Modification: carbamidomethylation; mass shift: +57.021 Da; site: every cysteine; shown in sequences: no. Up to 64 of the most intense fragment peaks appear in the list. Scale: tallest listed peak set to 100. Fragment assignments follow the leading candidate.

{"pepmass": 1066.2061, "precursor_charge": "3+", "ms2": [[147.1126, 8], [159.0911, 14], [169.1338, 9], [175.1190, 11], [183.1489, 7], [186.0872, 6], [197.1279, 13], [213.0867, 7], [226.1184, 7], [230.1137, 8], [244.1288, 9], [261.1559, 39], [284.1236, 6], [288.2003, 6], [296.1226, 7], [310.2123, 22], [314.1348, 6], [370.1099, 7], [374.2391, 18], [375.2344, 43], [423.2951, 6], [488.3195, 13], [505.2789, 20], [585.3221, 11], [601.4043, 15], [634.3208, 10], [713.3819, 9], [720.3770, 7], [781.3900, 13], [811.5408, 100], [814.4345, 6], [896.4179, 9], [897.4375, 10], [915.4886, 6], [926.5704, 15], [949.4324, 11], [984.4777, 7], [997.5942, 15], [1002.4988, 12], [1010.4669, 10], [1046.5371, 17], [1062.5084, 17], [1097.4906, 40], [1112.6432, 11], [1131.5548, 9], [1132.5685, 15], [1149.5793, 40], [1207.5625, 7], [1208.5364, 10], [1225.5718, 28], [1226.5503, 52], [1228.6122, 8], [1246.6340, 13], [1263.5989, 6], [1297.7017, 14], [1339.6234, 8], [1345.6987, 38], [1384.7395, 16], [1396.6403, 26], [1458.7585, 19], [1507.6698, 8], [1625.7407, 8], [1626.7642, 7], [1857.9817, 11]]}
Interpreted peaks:
mz,ion
147.1126,y1
261.1559,y2
374.2391,y3
505.2789,y4
634.3208,y5
781.3900,y6
896.4179,y7
1010.4669,y8
1097.4906,y9
1339.6234,y11
1396.6403,y12
1625.7407,y14
244.1288,b2
585.3221,b5
713.3819,b6
814.4345,b7
915.4886,b8
1002.4988,b9
1149.5793,b10
1246.6340,b11
1345.6987,b12
1857.9817,b17
1208.5364,y10-H2O
1507.6698,y13-NH3
226.1184,b2-H2O
1131.5548,b10-H2O
1228.6122,b11-H2O
169.1338,PV-CO internal
186.0872,QG internal
197.1279,PV internal
230.1137,QT internal
310.2123,PVL internal
423.2951,PVLL internal
Likeliest peptide: KDDLLQTTSFPVLLTQGLESNDFEMLNK, 99%
Chemical formula: C141H226N34O48S; Precursor error: -1.4 ppm; Intensity explained: 48%; Bonds covered: 21 of 27

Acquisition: The sample was obtained from Cricetulus griseus. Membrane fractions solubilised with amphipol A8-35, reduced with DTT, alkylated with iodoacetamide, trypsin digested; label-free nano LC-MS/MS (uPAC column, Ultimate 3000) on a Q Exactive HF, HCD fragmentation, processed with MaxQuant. Digestion of the proteins employed trypsin. Recorded on Q Exactive HF. Fragments with a clear isotope pattern were recalculated as singly charged ions.